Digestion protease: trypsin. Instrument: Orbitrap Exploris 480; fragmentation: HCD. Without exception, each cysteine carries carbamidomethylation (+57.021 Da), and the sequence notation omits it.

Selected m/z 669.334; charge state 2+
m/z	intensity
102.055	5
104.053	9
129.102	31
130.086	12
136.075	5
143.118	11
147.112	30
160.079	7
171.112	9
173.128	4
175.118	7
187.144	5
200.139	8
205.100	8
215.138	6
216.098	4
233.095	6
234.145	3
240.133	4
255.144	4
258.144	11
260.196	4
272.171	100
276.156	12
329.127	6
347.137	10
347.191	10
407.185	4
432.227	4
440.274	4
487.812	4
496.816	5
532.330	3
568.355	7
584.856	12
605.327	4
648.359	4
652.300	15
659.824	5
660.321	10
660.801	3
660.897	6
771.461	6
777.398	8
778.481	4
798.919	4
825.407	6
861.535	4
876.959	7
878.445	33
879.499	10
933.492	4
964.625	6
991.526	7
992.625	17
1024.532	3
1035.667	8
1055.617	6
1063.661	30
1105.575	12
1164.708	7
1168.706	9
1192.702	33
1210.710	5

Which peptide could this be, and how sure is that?
MTNITETEALSK
Chance of being right: 0.99

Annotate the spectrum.
* 878.445 = y8
* 129.102 = y1-H2O
* 147.112 = y1
* 130.086 = y1-NH3
* 1105.575 = y10
* 347.137 = b3
* 660.321 = precursor-H2O++
* 104.053 = M immonium
* 777.398 = y7
* 205.100 = a2
* 991.526 = y9
* 233.095 = b2
* 329.127 = b3-H2O
* 102.055 = E immonium
* 648.359 = y6
* 234.145 = y2
Looks chimeric with: AVLQRPLTLAEK (2+), giving b2 171.112, y2 276.156, y3 347.191, b5 568.355, y7 771.461, b9 992.625, y9 1055.617, b10 1063.661, y10 1168.706, b11 1192.702